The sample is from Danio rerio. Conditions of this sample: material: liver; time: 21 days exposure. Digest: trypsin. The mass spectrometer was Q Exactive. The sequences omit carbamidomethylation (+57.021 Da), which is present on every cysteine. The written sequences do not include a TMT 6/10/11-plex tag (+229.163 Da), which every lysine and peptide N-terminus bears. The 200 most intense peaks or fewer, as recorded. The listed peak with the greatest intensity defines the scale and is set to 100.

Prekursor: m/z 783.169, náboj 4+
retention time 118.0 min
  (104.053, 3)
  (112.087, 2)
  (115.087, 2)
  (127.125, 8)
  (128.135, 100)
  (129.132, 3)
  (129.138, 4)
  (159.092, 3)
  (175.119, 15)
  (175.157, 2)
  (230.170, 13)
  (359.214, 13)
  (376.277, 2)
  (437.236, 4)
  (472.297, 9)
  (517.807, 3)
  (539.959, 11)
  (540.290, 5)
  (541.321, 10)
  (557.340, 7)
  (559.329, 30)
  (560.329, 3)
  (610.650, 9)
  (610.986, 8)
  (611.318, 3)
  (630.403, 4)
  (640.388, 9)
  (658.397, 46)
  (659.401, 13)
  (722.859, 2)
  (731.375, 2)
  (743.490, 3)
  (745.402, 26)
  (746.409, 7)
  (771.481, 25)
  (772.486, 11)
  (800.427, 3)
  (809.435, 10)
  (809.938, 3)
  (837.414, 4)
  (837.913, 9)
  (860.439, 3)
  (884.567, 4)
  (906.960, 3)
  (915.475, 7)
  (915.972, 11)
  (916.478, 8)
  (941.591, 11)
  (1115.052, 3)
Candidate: ELSVLLGMLDPDERDKDGMPLTAR
Confidence in the match: 0.99
Modifications: only the fixed ones
Calculated monoisotopic mass: 3128.6616 Da
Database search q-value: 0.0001
Species: Danio rerio
Precursor neutral mass: 3128.647 Da
Annotation: immonium M (104.053); immonium R-NH3 (112.087); tag reporter (127.125); tag reporter (128.135); tag reporter (129.132); tag reporter (129.138); y1 (175.119); whole tag (230.170); b1 (359.214); b2 (472.297); y12(3+) (539.959); y12(3+) 13C (540.290); b3-H2O (541.321); y5 (557.340); b3 (559.329); b3 13C (560.329); y14(3+) (610.650); y14(3+) 13C (610.986); y14(3+) 13C2 (611.318); a4 (630.403); b4-H2O (640.388); b4 (658.397); b4 13C (659.401); a5 (743.490); y7 (745.402); y7 13C (746.409); b5 (771.481); b5 13C (772.486); y12-H2O(2+) (800.427); y12(2+) (809.435); y12(2+) 13C (809.938); b6 (884.567); y14-NH3(2+) (906.960); y14(2+) (915.475); y14(2+) 13C (915.972); y14(2+) 13C2 (916.478); b7 (941.591); y18-NH3(2+) (1115.052)